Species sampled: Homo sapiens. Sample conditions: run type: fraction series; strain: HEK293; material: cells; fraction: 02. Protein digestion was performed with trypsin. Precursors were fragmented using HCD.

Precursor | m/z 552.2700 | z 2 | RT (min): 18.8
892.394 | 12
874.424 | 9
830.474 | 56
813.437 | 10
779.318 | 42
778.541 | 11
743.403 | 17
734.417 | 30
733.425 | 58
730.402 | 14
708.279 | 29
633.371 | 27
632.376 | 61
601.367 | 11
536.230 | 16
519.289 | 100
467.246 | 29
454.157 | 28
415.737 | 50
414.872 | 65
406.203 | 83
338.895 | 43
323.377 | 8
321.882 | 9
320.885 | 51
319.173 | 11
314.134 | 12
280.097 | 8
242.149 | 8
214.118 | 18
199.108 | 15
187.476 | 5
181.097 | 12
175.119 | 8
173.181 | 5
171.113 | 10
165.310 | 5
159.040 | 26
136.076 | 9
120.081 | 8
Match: (carb)-DDPTLLSSGR [very strong, 99%]
Molecular formula: C44H74N14O19
Calculated monoisotopic mass: 1102.5255 Da
Precursor mass error: -0.0 ppm
Intensity explained: 52%
Bonds covered: 8 of 9
Protein: Protein-L-isoaspartate(D-aspartate) O-methyltransferase (PCMT1, P22061)
Location: 126-135
Observed mass: 1102.525 Da
Residues whose order the peaks leave open: S8-G9
Peak labels:
892.394 | 12 "n/a"
874.424 | 9 "n/a"
830.474 | 56 "y8"
813.437 | 10 "y8-NH3"
779.318 | 42 "n/a"
778.541 | 11 "n/a"
743.403 | 17 "n/a"
734.417 | 30 "n/a"
733.425 | 58 "y7"
730.402 | 14 "n/a"
708.279 | 29 "n/a"
633.371 | 27 "n/a"
632.376 | 61 "y6"
601.367 | 11 "n/a"
536.230 | 16 "n/a"
519.289 | 100 "y5"
467.246 | 29 "n/a"
454.157 | 28 "b4-H2O"
415.737 | 50 "y8 2+"
414.872 | 65 "n/a"
406.203 | 83 "y4"
338.895 | 43 "n/a"
323.377 | 8 "n/a"
321.882 | 9 "n/a"
320.885 | 51 "n/a"
319.173 | 11 "y3"
314.134 | 12 "internal DPT"
280.097 | 8 "n/a"
242.149 | 8 "n/a"
214.118 | 18 "n/a"
199.108 | 15 "internal PT"
187.476 | 5 "n/a"
181.097 | 12 "internal PT-H2O"
175.119 | 8 "y1"
173.181 | 5 "n/a"
171.113 | 10 "internal PT-CO"
165.310 | 5 "n/a"
159.040 | 26 "b1"
136.076 | 9 "n/a"
120.081 | 8 "n/a"